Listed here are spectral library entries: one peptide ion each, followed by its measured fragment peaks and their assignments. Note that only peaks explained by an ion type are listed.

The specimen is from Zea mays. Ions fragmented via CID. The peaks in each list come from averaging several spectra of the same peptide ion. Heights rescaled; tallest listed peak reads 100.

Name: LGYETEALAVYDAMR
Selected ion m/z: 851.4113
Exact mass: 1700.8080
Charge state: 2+
          mz     Relative   Annotation
     435.217           10           a4
     463.212           21           b4
     492.215           15           y4
     546.247           14       b5-H2O
     564.258           17           b5
     655.277           56           y5
     675.289           14       b6-H2O
     693.300           24           b6
     736.340            9       y6-H2O
     746.324           13       b7-H2O
     754.344           56           y6
     825.381          100           y7
     842.395           15     p-H2O 2+
     859.406           12       b8-H2O
     938.464           51           y8
     948.453           21           b9
    1009.500           46           y9
    1047.524           12          b10
    1138.541           23          y10
    1239.590           19          y11
How sure: 0.99

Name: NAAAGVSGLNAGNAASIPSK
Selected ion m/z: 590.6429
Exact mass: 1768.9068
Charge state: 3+
          mz     Relative   Annotation
     158.093           24           a2
     186.087           34           b2
     234.145           17           y2
     240.098           13       b3-NH3
     257.125           34           b3
     313.186           14       y3-H2O
     328.162           15           b4
     331.197          100           y3
     368.154           13       b5-NH3
     385.184           13           b5
     444.285           15           y4
     467.229           13       b6-NH3
     484.253           19           b6
     531.315           24           y5
     602.353           63           y6
     611.289           14       b8-NH3
     628.308           15           b8
     673.390           24           y7
     741.394           12           b9
     787.433           15           y8
     844.455           42           y9
     855.437           10          b10
     915.495           51          y10
    1029.541           36          y11
How sure: 0.99

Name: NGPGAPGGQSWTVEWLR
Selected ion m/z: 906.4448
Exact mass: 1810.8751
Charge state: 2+
          mz     Relative   Annotation
     309.113           27       b4-NH3
     326.138           11           b4
     369.182           21           a5
     379.167           13       b5-H2O
     380.150           83       b5-NH3
     397.177          100           b5
     474.276           14           y3
     494.230           10           b6
     603.317           30           y4
     608.273            8           b8
     702.382           13           y5
     708.346           95       y12 2+
     736.329           13           b9
     743.867           15       y13 2+
     744.365           15 y13 2+ isotope
     803.428           22           y6
     820.900           93       y15 2+
     823.352            9          b10
     849.411           37       y16 2+
     897.427           42     p-H2O 2+
     989.507           11           y7
    1076.539           16           y8
    1204.600            8           y9
    1318.634            9          y11
    1415.692           55          y12
How sure: 0.99

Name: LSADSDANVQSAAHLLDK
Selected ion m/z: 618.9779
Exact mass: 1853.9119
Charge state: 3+
          mz     Relative   Annotation
     375.222           12           y3
     388.141           18     int SDAN
     571.221           13       b6-H2O
     598.317           18       y11 2+
     625.357           35           y5
     633.839           32       y12 2+
     691.342           22       y13 2+
     696.391           33           y6
     734.861           35       y14 2+
     767.426           37           y7
     774.317           21           b8
     792.375           46       y15 2+
     819.386           24   y16-NH3 2+
     827.893           58       y16 2+
     854.461          100           y8
     862.403           18   y17-H2O 2+
     862.897           25   y17-NH3 2+
     871.410           76       y17 2+
     965.490           39       y9-NH3
     982.520           71           y9
    1081.585           30          y10
    1195.627           15          y11
How sure: 0.99

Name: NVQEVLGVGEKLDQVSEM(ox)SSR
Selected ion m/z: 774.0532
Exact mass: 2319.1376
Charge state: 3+
          mz     Relative   Annotation
     186.127           68           a2
     214.123           35           b2
     258.110           30       int QE
     342.181           16           b3
     357.185           27      int VQE
     471.230           86           b4
     553.270           11       b5-NH3
     570.282           22           b5
     648.295           57       y11 2+
     712.295           77           y6
     747.372            9     y7-CH4SO
     811.378           11           y7
     819.389           53       y15 2+
     875.433           44     y8-CH4SO
     875.946           81       y16 2+
     925.497           11       y17 2+
     939.415           27           y8
    1045.500           11   y19-NH3 2+
    1054.008           22       y19 2+
    1054.482          100           y9
    1103.530           22       y20 2+
How sure: 0.99